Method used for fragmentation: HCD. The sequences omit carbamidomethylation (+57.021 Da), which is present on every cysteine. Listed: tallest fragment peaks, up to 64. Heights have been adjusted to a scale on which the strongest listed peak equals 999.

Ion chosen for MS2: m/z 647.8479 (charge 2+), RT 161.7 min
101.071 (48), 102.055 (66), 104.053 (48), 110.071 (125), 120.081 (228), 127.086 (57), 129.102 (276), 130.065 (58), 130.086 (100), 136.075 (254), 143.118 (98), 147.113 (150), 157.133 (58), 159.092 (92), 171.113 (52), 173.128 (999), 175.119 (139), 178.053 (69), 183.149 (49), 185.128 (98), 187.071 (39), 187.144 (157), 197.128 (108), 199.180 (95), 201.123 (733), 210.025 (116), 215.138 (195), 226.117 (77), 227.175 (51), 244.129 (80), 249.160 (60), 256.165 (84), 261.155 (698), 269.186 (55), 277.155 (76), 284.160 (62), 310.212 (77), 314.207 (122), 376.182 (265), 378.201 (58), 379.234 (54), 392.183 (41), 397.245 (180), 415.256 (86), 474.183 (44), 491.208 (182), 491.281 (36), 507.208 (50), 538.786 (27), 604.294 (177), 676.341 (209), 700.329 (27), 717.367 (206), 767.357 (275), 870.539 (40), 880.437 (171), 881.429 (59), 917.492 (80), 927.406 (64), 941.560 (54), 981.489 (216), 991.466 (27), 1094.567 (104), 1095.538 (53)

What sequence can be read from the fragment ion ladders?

Precursor m/z = 647.8479, charge = 2+, neutral mass = 1293.681 Da.

The y ladder begins at 19.018 (water plus a proton) and is read from the C-terminus:
y1 147.113: +128.095 = K
y2 261.155: +114.042 = N
y3 376.182: +115.027 = maybe D
y4 491.208: +115.026 = D
y5 604.294: +113.086 = L/I
y6 767.357: +163.063 = Y
y7 880.437: +113.080 = L/I
y8 981.489: +101.052 = T
y9 1094.567: +113.078 = L/I
Gap between the last y ion and the whole peptide (MH+): 200.12 = a gap (could be L/I + S, or T + V, in either order)

The b ions, taken from the N-terminus, build up from a proton (1.007):
b2 201.123: +200.116 = a gap (could be L/I + S, or T + V, in either order)
b3 314.207: +113.084 = L/I
b4 415.256: +101.049 = T

Together the steps give (200.116 Da)LTLYLD(115.027 Da)NK, with each open stretch written as its mass. L is written for L/I.

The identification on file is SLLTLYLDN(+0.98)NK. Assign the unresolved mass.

SL accounts for the 200.116 gap (calc. 200.116).
N(+0.98) accounts for the 115.027 gap (calc. 115.027).
Total: 1293.682 Da calculated, 1293.681 Da from the precursor.

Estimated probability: 0.90
Close rivals: SLLTLYLDNN(+0.98)K (0.05)
Peak identities (first sequence): a2 173.128 | b2 201.123 | y2 261.155 | y1-18 129.102 | y6 767.357 | y3 376.182 | Imm-Y 136.075 | y8 981.489 | internal-LT 215.138 | y4 491.208 | b4-18 397.245 | y5 604.294 | y7 880.437 | internal-LT-28 187.144 | y1 147.113 | b3 314.207 | internal-LT-18 197.128 | y9 1094.567 | y1-17 130.086 | internal-LL-28 199.180 | b4 415.256 | y2-17 244.129 | internal-LY 277.155 | internal-LY-28 249.160 | internal-TLY 378.201 | internal-LL 227.175 | internal-YLDN(+0.98) 507.208 | y4-17 474.183 | internal-YLD 392.183 | y9-18^2+ 538.786